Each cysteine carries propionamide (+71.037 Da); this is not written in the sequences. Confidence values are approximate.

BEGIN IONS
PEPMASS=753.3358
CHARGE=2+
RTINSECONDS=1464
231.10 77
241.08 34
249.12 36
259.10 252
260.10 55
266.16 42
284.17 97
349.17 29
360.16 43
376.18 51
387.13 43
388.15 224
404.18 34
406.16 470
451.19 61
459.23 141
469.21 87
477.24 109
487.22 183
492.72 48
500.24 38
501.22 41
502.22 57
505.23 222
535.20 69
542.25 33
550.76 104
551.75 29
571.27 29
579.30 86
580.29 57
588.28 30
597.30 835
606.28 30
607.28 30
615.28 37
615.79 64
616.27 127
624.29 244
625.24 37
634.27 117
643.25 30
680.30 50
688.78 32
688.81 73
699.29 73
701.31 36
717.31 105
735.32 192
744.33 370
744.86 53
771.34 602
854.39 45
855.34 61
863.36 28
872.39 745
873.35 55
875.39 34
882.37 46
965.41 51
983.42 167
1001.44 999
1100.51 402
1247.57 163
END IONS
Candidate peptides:
  EEFVETCPSEHK [secure]
Chemical formula: C64H96N16O24S
Monoisotopic mass: 1504.6504 Da
Precursor error: +4.4 ppm
Share of listed intensity explained: 82%
Bond coverage: 9 of 11
Observed mass: 1504.657 Da
Order not fixed by the main ion series: S9-E10, H11-K12
Peak annotations:
231.10  a2
241.08  b2-H2O
259.10  b2
266.16  y2-H2O
284.17  y2
388.15  b3-H2O
406.16  b3
451.19  int(PSEH)
477.24  a4
487.22  b4-H2O
500.24  y4
501.22  y8^2
505.23  b4
550.76  y9^2
597.30  y5
615.28  y10-H2O^2
616.27  b5-H2O
624.29  y10^2
634.27  b5
680.30  y11-NH3^2
688.81  y11^2
717.31  b6-H2O
735.32  b6
744.33  precursor-H2O^2
771.34  y6
854.39  y7-H2O
872.39  y7
983.42  y8-H2O
1001.44  y8
1100.51  y9
1247.57  y10

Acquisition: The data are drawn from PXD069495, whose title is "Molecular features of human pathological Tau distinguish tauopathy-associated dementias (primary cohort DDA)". In terms of species, the sample is from Homo sapiens. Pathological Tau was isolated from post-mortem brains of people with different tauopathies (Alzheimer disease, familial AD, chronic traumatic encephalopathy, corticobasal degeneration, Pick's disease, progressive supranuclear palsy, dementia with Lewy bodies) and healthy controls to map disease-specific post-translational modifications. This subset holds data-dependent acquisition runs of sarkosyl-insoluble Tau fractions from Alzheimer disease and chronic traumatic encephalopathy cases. Sample details: material: cerebral cortex; clinical group: Alzheimer disease; extract: sarkosyl-insoluble fraction. Proteolysis: trypsin. Tandem mass spectra were obtained on timsTOF Pro.